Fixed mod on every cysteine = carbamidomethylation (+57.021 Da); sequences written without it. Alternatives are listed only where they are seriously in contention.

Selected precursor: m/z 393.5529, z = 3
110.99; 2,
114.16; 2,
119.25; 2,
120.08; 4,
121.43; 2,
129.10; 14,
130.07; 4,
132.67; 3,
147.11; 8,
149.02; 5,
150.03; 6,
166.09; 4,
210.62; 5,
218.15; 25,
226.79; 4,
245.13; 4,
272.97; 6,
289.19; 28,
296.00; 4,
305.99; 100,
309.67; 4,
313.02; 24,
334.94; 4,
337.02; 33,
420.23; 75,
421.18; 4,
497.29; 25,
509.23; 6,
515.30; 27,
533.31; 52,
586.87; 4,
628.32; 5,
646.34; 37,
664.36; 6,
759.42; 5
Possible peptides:
1. KVWTMLMAAK 99%
Modified residues: none
Molecular formula: C54H91N13O12S2
Calculated mass: 1177.6352 Da
Error: +1.5 ppm
Intensity explained: 58%
Protein: Kinesin-like protein KIF3A (KIF3A, Q9Y496)
Species: Homo sapiens
Stretches of unproven order: K1-T4
Assignments:
420.23  y(4)
533.31  y(5)
646.34  b(5)
289.19  y(3)
515.30  b(4)
218.15  y(2)
497.29  b(4)-H2O
129.10  y(1)-H2O
147.11  y(1)
664.36  y(6)
628.32  b(5)-H2O
210.62  y(4) 2+
759.42  b(6)
245.13  internal ML

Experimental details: organism=Homo sapiens. The digestion used trypsin. Frag. method: HCD.